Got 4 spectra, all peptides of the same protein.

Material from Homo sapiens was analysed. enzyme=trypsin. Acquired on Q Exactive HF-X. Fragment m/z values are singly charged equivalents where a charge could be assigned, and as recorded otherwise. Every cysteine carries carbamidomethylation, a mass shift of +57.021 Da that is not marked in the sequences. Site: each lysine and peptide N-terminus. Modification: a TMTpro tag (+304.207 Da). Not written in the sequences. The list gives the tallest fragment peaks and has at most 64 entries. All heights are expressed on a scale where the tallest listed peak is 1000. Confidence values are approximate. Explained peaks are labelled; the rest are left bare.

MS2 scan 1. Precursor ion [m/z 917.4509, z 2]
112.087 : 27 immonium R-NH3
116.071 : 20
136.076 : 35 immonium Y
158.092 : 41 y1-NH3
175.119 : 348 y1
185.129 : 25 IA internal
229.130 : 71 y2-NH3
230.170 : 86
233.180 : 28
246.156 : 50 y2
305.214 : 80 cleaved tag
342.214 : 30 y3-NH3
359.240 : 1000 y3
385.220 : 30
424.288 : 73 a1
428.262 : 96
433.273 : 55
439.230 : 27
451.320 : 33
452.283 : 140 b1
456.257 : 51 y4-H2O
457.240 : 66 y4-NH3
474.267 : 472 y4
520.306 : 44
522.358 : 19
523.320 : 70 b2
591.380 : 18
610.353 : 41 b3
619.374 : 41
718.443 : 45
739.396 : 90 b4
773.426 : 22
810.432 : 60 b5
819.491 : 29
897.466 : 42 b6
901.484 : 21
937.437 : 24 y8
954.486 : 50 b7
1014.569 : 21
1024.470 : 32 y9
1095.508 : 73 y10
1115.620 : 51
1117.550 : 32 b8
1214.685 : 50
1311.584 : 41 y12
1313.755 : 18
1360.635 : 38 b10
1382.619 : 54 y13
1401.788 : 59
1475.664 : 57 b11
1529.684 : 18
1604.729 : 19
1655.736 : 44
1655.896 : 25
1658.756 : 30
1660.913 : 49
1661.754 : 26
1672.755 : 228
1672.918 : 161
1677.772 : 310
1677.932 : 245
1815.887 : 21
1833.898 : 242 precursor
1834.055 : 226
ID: FASEASGYQDN[+0.9840]IAR
Conf.: 99%
Close rivals: none in contention

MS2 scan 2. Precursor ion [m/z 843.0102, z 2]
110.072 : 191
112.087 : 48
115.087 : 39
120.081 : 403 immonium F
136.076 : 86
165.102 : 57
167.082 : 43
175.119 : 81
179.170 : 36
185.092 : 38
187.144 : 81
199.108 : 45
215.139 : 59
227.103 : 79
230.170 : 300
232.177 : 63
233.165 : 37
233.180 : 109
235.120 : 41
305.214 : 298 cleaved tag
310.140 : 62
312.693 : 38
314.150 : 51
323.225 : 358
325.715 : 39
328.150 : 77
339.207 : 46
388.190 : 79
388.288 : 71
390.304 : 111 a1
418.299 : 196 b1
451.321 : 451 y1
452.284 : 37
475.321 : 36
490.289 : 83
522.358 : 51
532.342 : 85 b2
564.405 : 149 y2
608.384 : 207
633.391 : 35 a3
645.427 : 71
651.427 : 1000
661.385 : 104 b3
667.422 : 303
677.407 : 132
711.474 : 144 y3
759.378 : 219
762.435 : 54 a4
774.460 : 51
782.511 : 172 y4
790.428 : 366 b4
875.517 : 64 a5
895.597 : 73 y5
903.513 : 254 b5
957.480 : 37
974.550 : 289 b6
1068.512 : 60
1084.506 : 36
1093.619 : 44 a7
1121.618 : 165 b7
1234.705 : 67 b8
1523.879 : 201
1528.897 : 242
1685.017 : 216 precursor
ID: LNEEIAFLK
Conf.: 99%
Close rivals: none in contention

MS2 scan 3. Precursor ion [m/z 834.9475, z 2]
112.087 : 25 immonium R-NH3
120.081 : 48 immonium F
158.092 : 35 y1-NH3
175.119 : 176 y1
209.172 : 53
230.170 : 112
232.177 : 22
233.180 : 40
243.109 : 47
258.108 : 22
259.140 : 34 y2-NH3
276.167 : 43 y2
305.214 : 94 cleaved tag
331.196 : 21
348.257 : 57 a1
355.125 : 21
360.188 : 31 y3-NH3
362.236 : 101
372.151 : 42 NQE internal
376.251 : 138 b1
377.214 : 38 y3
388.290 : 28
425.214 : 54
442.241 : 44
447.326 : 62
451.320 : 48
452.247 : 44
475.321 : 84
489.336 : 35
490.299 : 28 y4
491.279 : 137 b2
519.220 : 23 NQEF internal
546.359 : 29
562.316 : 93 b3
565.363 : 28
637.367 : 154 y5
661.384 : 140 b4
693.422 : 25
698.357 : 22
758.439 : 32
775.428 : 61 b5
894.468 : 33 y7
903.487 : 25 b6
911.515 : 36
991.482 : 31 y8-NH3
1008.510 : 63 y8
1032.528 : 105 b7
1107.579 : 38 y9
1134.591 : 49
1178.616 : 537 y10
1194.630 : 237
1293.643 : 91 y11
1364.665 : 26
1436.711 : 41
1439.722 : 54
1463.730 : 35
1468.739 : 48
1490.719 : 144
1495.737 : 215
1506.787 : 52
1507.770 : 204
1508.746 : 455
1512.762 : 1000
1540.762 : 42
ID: ADAVNQEFLTTR
Conf.: 99%
Close rivals: none in contention

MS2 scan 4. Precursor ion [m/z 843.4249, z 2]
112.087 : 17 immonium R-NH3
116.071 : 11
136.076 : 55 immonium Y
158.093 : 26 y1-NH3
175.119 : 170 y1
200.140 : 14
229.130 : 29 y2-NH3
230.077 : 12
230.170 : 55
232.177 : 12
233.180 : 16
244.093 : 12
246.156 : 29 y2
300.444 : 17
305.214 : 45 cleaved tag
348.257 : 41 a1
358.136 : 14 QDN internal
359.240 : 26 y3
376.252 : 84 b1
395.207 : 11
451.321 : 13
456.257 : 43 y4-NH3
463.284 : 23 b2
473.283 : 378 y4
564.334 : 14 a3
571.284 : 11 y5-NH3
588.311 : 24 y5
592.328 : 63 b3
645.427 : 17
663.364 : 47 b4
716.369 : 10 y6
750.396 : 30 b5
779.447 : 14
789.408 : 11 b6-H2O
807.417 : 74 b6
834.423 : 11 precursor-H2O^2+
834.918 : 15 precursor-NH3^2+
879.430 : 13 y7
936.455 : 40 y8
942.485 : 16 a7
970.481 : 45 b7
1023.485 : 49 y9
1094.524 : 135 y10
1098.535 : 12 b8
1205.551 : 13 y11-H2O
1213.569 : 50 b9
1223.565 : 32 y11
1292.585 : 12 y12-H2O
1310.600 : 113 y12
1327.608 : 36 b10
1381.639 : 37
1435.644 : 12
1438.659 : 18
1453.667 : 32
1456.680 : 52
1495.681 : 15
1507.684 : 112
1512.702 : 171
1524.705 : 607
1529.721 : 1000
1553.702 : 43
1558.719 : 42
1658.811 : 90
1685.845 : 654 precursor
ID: ASEASGYQDNIAR
Conf.: 99%
Close rivals: none in contention

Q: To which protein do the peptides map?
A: Desmin (DES, P17661).

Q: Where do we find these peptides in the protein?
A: ADAVNQEFLTTR (94-105), LNEEIAFLK (232-240), FASEASGYQDNIAR (356-369), ASEASGYQDNIAR (357-369).

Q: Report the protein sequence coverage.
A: Sequence coverage: 35/470 residues, 7%.